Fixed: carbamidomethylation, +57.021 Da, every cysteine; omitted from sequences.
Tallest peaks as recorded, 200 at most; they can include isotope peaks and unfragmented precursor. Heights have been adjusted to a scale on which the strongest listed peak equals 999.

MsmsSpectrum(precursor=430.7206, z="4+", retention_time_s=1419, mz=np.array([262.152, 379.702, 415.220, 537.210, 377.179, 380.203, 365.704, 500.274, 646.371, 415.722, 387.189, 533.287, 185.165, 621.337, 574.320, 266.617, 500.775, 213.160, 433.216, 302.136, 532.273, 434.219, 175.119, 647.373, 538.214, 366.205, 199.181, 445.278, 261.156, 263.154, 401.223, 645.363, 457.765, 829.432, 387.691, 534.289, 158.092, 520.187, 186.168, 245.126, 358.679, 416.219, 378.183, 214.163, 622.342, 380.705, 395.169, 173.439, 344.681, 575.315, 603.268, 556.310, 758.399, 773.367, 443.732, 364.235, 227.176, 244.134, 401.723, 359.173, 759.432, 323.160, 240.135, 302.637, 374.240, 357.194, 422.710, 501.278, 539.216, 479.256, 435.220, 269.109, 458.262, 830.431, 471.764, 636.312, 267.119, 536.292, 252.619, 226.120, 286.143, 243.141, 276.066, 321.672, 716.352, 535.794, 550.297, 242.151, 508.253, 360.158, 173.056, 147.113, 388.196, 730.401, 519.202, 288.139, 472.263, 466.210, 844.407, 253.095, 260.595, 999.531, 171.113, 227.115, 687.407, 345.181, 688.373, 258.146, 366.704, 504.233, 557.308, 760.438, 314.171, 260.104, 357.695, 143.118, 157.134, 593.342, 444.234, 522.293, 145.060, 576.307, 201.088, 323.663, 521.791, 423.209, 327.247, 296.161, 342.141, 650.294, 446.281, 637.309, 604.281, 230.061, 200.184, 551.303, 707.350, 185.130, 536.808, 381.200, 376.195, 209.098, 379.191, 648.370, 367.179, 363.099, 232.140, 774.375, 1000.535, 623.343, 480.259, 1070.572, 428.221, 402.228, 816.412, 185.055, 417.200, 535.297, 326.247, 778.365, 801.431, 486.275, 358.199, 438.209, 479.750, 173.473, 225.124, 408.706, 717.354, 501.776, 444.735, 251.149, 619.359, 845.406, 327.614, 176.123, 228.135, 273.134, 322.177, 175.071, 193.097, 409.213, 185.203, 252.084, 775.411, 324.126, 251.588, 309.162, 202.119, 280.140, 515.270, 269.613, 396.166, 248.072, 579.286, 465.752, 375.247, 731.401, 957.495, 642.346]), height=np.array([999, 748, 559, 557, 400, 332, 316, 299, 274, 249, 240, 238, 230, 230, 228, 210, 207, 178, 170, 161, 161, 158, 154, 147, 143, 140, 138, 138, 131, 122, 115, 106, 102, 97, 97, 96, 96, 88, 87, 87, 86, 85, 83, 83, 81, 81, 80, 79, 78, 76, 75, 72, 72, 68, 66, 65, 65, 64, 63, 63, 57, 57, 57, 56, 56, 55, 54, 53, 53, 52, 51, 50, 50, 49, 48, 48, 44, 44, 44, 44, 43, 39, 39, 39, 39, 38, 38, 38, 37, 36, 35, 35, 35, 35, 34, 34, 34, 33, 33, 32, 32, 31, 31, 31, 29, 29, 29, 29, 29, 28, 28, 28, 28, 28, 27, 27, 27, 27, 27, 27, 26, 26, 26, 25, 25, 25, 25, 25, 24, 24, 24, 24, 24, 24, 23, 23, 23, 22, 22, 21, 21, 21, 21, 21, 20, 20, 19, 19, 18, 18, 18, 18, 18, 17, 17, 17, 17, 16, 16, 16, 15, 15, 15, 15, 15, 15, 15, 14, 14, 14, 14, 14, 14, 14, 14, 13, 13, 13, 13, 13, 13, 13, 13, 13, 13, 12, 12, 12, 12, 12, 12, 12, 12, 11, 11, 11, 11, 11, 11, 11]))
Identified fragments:
175.119: y1
262.152: y2
377.179: y3
537.210: y4
269.109: y4 2+
650.294: y5
367.179: y10 3+
227.176: b2
364.235: b3
240.135: b4 2+
550.297: b5
621.337: b6
758.399: b7
379.702: b7 2+
829.432: b8
415.220: b8 2+
471.764: b9 2+
999.531: b10
500.274: b10 2+
1070.572: b11
535.794: b11 2+
158.092: y1-NH3
245.126: y2-NH3
519.202: y4-H2O
520.187: y4-NH3
260.104: y4-H2O 2+
260.595: y4-NH3 2+
199.181: a2
593.342: a6
730.401: a7
143.118: internal-IG-CO
157.134: internal-AI-CO
171.113: internal-IG
185.130: internal-AI
242.151: internal-AIG
248.072: internal-CD-CO
251.149: internal-LH
253.095: internal-HD
276.066: internal-CD
280.140: internal-AAH
363.099: internal-CDS
395.169: internal-HDAA
176.123: y1 isotope
200.184: a2 isotope
263.154: y2 isotope
269.613: y4 2+ isotope
378.183: y3 isotope
380.203: b7 2+ isotope
380.705: b7 2+ 2nd isotope
415.722: b8 2+ isotope
472.263: b9 2+ isotope
500.775: b10 2+ isotope
501.278: b10 2+ 2nd isotope
501.776: b10 2+ 3rd isotope
536.292: b11 2+ isotope
538.214: y4 isotope
539.216: y4 2nd isotope
551.303: b5 isotope
622.342: b6 isotope
623.343: b6 2nd isotope
731.401: a7 isotope
830.431: b8 isotope
1000.535: b10 isotope
Shortlist:
* ILHDAAHAIGAICDSR, probability 99%
Mods: only the fixed ones | Intensity explained: 50% | Bond coverage: 14 of 15 | From protein: UDP-4-keto-6-deoxy-N-acetylglucosamine 4-aminotransferase (pseC, D5RFF7) | Protein positions: 152-167 | Organism: Fusobacterium nucleatum | Neutral mass: 1718.853 Da | Order not fixed by the main ion series: none

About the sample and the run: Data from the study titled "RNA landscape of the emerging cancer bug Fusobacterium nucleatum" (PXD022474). The sample originates from Fusobacterium nucleatum subsp. nucleatum ATCC 23726. The study maps the RNA landscape of Fusobacterium nucleatum and tests the regulatory sRNA FoxI by proteomics. Total protein or outer membrane fractions were analysed from bacteria carrying an empty vector, a FoxI overexpression plasmid, or a plasmid expressing the mutant FoxI-3C, with a gel region of interest analysed. The sample: strain: ATCC 23726. Digestion protease: trypsin. The spectra come from Orbitrap Fusion, and fragmentation was by HCD.